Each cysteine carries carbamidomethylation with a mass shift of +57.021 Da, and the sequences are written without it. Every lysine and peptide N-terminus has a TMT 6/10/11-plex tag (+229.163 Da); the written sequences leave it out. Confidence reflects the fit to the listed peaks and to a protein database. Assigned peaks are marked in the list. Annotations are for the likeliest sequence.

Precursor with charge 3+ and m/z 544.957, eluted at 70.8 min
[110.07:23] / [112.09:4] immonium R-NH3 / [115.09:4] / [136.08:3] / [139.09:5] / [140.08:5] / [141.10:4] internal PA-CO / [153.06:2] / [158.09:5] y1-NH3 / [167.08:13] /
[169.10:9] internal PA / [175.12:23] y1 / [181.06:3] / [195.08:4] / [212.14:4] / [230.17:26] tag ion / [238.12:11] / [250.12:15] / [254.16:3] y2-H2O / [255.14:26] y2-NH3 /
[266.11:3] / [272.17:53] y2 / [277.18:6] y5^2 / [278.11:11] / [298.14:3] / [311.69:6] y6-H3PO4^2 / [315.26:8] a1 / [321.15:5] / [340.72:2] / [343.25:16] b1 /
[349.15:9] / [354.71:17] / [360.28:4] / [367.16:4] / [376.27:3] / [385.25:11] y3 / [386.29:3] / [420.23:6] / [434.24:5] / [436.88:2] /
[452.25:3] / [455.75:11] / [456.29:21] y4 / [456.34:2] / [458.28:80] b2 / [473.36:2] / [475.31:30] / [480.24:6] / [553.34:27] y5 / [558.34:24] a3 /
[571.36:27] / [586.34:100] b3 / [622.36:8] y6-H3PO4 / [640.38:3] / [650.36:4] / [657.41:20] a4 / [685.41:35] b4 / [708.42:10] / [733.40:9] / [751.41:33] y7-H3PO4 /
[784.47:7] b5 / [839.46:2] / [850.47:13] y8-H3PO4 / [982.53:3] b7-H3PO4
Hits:
  LDQVVES(+79.97)PAIPR	99%
Elemental formula: C66[13C]4H119N17[15N]O24P
Theoretical neutral mass: 1631.8487 Da
Intensity explained: 67%
Protein match: Ankyrin-1 (ANK1, P16157)
Taxon: Homo sapiens
Measured neutral mass: 1631.849 Da

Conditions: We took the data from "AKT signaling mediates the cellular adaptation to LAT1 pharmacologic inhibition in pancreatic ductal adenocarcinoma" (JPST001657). The sample was obtained from Homo sapiens. Cleaved with trypsin. The measurements were made on Q Exactive.